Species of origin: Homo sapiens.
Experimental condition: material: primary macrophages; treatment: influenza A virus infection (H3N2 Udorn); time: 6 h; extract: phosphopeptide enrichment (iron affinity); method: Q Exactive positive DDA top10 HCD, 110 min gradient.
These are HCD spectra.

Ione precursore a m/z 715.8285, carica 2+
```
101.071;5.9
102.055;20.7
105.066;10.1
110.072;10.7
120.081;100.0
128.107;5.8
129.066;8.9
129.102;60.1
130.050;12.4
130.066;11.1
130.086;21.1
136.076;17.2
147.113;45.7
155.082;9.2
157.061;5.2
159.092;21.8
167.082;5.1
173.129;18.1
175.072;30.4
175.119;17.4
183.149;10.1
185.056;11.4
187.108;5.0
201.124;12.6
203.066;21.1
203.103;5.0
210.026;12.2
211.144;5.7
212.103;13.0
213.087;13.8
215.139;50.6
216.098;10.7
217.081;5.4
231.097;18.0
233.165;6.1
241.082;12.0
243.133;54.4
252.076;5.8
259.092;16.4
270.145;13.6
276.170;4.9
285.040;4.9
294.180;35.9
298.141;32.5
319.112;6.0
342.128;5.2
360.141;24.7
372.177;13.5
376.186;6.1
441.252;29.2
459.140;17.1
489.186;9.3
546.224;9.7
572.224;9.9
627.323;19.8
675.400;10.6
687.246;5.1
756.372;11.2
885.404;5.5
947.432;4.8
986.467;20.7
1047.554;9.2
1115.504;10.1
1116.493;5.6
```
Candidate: DSLETEEWFFK [high]
Elemental formula: C67H91N13O22
Matched intensity: 52%
Order not shown by the fragments: D1-S2
Ions assigned: E immonium at 102.06; F immonium at 120.08; y1-H2O at 129.10; y1-NH3 at 130.09; y1 at 147.11; W immonium at 159.09; a2 at 175.07; b2-H2O at 185.06; b2 at 203.07; y2-H2O at 276.17; y2 at 294.18; b3-H2O at 298.14; int(ETE-H2O) at 342.13; int(ETE) at 360.14; y3 at 441.25; int(ETEE) at 489.19; int(TEEW) at 546.22; y4 at 627.32; y5 at 756.37; y6 at 885.40; y7 at 986.47; y8 at 1115.50